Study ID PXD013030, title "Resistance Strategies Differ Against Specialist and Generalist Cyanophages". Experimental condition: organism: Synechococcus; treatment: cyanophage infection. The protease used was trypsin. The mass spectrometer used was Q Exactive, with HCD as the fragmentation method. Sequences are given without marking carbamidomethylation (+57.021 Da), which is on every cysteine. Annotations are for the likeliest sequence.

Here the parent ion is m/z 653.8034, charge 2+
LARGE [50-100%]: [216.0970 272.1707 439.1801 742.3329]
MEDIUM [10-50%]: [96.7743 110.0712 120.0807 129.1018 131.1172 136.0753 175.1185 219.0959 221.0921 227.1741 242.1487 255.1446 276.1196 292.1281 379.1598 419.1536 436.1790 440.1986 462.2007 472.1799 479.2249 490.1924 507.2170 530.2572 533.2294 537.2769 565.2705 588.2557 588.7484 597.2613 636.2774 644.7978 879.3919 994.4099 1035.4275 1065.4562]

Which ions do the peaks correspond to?
  110.07 Imm-H
  175.12 y_1+
  242.15 b_2+
  255.14 y_2-NH3+
  272.17 y_2+
  440.20 y_7++
  530.26 y_4+
  533.23 y_9++
  537.28 a_5+
  565.27 b_5+
  588.26 y_10-H2O++
  588.75 y_10-NH3++
  597.26 y_10++
  644.80 precursor-H2O++
  742.33 y_6+
  879.39 y_7+
  994.41 y_8+
  1035.43 b_9+
  1065.46 y_9+

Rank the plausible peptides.
* IQADHPDEEPR, confident, 99%

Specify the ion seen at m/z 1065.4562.
You are looking at y_9+ at m/z 1065.4562, which corresponds to the last 9 residues (ADHPDEEPR), charge 1+.

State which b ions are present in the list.
b2, b5 and b9.